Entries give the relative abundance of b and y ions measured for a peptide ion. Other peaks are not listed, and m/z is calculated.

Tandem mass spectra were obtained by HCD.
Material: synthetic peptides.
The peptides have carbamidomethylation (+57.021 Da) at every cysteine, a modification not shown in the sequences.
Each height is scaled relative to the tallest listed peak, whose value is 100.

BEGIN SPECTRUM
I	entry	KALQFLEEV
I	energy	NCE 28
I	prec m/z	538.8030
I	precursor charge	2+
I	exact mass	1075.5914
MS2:
    118.086 / 79.6% "y1"
    247.129 / 21.3% "y2"
    351.221 / 7.9% "b6++"
    376.171 / 11.0% "y3"
    480.263 / 12.9% "b8++"
    588.350 / 43.4% "b5"
    701.434 / 55.2% "b6"
    830.477 / 97.4% "b7"
    877.467 / 16.2% "y7"
    959.520 / 100.0% "b8"
END SPECTRUM

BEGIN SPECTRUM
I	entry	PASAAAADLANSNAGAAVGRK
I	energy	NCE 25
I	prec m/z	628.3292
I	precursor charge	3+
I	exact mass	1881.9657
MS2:
    147.113 / 7.8% "y1"
    169.097 / 38.9% "b2"
    256.129 / 18.0% "b3"
    327.166 / 12.1% "b4"
    329.703 / 3.3% "y7++"
    360.235 / 6.1% "y3"
    365.222 / 4.8% "y8++"
    398.203 / 15.3% "b5"
    459.304 / 3.7% "y4"
    465.759 / 4.2% "y10++"
    469.241 / 9.9% "b6"
    522.781 / 7.8% "y11++"
    530.341 / 6.0% "y5"
    540.278 / 8.8% "b7"
    558.299 / 12.5% "y12++"
    614.841 / 11.8% "y13++"
    655.305 / 12.6% "b8"
    658.399 / 19.8% "y7"
    672.355 / 15.5% "y14++"
    707.873 / 33.9% "y15++"
    729.437 / 9.3% "y8"
    743.392 / 45.6% "y16++"
    768.389 / 8.1% "b9"
    778.911 / 36.4% "y17++"
    814.429 / 20.1% "y18++"
    839.426 / 7.1% "b10"
    843.480 / 5.1% "y9"
    857.945 / 100.0% "y19++"
    893.464 / 34.6% "y20++"
    1044.554 / 5.6% "y11"
END SPECTRUM

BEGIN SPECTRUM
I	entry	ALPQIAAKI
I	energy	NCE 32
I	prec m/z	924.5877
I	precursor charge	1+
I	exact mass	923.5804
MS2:
    260.197 / 13.5% "y2"
    282.181 / 4.3% "b3"
    331.234 / 5.0% "y3"
    402.271 / 24.1% "y4"
    410.240 / 100.0% "b4"
    515.355 / 16.3% "y5"
    523.324 / 23.8% "b5"
    594.361 / 21.3% "b6"
    665.398 / 12.2% "b7"
    740.466 / 78.3% "y7"
END SPECTRUM

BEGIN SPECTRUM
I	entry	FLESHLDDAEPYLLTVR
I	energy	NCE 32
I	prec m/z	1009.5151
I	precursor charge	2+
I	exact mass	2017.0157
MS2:
    175.119 / 15.9% "y1"
    261.160 / 15.1% "b2"
    274.187 / 7.8% "y2"
    375.235 / 18.3% "y3"
    390.202 / 4.1% "b3"
    477.234 / 2.7% "b4"
    488.319 / 15.7% "y4"
    601.403 / 6.3% "y5"
    614.293 / 36.1% "b5"
    727.377 / 24.0% "b6"
    771.402 / 44.3% "y13++"
    814.918 / 26.6% "y14++"
    842.404 / 21.6% "b7"
    861.519 / 100.0% "y7"
    879.439 / 16.4% "y15++"
    935.981 / 11.7% "y16++"
    957.431 / 23.6% "b8"
    990.562 / 26.5% "y8"
    1028.468 / 13.8% "b9"
    1061.599 / 53.6% "y9"
    1157.511 / 25.2% "b10"
    1176.626 / 31.1% "y10"
    1291.653 / 92.1% "y11"
    1404.737 / 60.1% "y12"
    1417.627 / 2.8% "b12"
    1541.796 / 7.3% "y13"
END SPECTRUM

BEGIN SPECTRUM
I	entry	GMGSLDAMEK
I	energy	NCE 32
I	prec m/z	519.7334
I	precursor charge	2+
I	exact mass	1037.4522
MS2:
    147.113 / 15.3% "y1"
    189.069 / 20.0% "b2"
    246.091 / 4.4% "b3"
    276.155 / 9.8% "y2"
    407.196 / 11.4% "y3"
    478.233 / 16.9% "y4"
    593.260 / 23.9% "y5"
    706.344 / 18.0% "y6"
    793.376 / 12.2% "y7"
    850.398 / 100.0% "y8"
END SPECTRUM

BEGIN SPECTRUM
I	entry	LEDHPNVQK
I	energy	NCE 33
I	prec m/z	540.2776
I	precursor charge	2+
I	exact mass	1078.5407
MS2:
    147.113 / 61.3% "y1"
    243.134 / 34.8% "b2"
    467.225 / 52.5% "b8++"
    585.336 / 100.0% "y5"
    706.315 / 29.7% "b6"
    837.421 / 42.0% "y7"
END SPECTRUM

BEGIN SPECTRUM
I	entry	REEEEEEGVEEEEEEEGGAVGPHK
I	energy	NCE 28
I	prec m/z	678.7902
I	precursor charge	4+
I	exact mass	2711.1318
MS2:
    147.113 / 6.3% "y1"
    269.161 / 0.9% "y5++"
    272.622 / 0.7% "b4++"
    284.172 / 3.1% "y2"
    286.151 / 8.0% "b2"
    333.190 / 0.9% "y7++"
    337.143 / 3.1% "b5++"
    361.701 / 4.9% "y8++"
    381.224 / 8.0% "y3"
    401.664 / 6.6% "b6++"
    415.194 / 12.8% "b3"
    426.222 / 4.2% "y9++"
    438.246 / 35.5% "y4"
    466.186 / 11.4% "b7++"
    490.743 / 6.4% "y10++"
    494.696 / 19.1% "b8++"
    537.314 / 9.3% "y5"
    542.569 / 2.3% "y15+++"
    544.231 / 37.6% "b9++"
    544.236 / 37.6% "b4"
    555.265 / 11.9% "y11++"
    575.592 / 4.0% "y16+++"
    594.599 / 0.9% "y17+++"
    608.352 / 3.8% "y6"
    608.752 / 3.3% "b10++"
    619.786 / 20.4% "y12++"
    637.613 / 0.9% "y18+++"
    665.373 / 8.0% "y7"
    673.273 / 57.2% "b11++"
    673.279 / 57.2% "b5"
    684.307 / 31.7% "y13++"
    722.394 / 27.3% "y8"
    748.829 / 47.1% "y14++"
    802.316 / 60.8% "b13++"
    802.321 / 60.8% "b6"
    813.350 / 100.0% "y15++"
    851.437 / 17.5% "y9"
    862.884 / 11.6% "y16++"
    891.395 / 42.5% "y17++"
    931.358 / 24.5% "b15++"
    931.364 / 24.5% "b7"
    955.916 / 13.2% "y18++"
    980.480 / 11.7% "y10"
    988.385 / 73.6% "b8"
    1020.437 / 2.1% "y19++"
    1087.454 / 16.5% "b9"
    1109.522 / 8.2% "y11"
    1216.496 / 3.3% "b10"
    1238.565 / 5.5% "y12"
    1345.539 / 0.9% "b11"
    1367.607 / 2.9% "y13"
    1496.650 / 1.2% "y14"
END SPECTRUM

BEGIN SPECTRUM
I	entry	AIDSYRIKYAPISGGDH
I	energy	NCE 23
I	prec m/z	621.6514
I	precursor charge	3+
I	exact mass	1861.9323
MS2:
    156.077 / 24.6% "y1"
    185.128 / 36.4% "b2"
    271.104 / 2.4% "y2"
    300.155 / 11.7% "b3"
    328.125 / 1.4% "y3"
    341.661 / 82.4% "y7++"
    377.180 / 13.5% "y8++"
    385.147 / 8.7% "y4"
    387.187 / 2.0% "b4"
    458.712 / 2.5% "y9++"
    472.179 / 31.4% "y5"
    474.269 / 5.3% "b8++"
    522.759 / 1.7% "y10++"
    555.801 / 23.4% "b9++"
    585.263 / 10.7% "y6"
    591.319 / 58.9% "b10++"
    639.846 / 5.3% "b11++"
    657.352 / 3.2% "y12++"
    682.315 / 79.7% "y7"
    696.388 / 9.5% "b12++"
    706.352 / 3.2% "b6"
    738.883 / 5.1% "y13++"
    739.904 / 4.8% "b13++"
    753.353 / 15.1% "y8"
    782.399 / 19.5% "y14++"
    819.436 / 7.9% "b7"
    839.913 / 100.0% "y15++"
    854.439 / 23.6% "b16++"
    896.455 / 3.6% "y16++"
    916.416 / 16.8% "y9"
    947.531 / 11.4% "b8"
    1110.594 / 5.5% "b9"
    1181.631 / 18.6% "b10"
END SPECTRUM